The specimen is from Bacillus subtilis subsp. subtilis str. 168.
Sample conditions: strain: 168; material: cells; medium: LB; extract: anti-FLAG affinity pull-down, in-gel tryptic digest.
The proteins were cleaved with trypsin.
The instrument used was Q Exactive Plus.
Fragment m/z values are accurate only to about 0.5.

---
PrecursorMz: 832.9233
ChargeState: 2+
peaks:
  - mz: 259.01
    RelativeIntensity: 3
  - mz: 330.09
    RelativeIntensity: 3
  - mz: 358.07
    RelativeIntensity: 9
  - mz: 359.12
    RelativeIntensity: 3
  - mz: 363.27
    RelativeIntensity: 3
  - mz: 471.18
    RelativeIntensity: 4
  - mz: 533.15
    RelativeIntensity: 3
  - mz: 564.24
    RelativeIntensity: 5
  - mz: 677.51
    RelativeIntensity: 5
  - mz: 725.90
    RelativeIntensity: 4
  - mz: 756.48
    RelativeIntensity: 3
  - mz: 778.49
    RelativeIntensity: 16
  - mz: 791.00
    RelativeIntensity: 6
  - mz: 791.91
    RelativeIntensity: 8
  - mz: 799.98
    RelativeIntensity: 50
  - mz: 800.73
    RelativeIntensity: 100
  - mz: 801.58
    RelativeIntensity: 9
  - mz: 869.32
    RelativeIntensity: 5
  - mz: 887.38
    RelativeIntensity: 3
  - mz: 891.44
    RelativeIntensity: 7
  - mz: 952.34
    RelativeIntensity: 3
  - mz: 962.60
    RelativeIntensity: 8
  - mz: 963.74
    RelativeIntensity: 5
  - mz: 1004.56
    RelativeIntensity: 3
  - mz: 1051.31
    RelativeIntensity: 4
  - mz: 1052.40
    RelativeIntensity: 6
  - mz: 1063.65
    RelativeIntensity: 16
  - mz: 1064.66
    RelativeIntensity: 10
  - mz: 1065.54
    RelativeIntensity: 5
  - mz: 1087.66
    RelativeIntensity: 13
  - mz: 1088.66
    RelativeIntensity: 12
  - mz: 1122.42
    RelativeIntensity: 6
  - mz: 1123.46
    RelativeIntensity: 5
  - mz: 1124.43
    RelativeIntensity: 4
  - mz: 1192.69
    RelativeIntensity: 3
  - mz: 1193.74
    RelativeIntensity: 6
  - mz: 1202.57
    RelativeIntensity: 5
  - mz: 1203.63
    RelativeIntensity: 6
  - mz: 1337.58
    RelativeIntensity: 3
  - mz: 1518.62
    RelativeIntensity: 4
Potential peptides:
1. TLSDEDLLTLQM(ox)AAK - high, 90%
Elemental formula: C70H121N17O27S
Calculated mass: 1663.8339 Da
Mass error: -1.1 ppm
Protein: DNA-binding transcriptional activator AdeR (adeR, P71073)
Residues: 135-149
Observed mass: 1663.832 Da
Order taken from the database: T1-L2, S3-D6, Q11-A14
Peak identities: 564.24 is y(5) | 677.51 is y(6) | 725.90 is y(13)^2+ | 756.48 is b(7)-H2O | 778.49 is y(7) | 869.32 is b(8)-H2O | 887.38 is b(8) | 891.44 is y(8) | 1004.56 is y(9) | 1518.62 is b(14)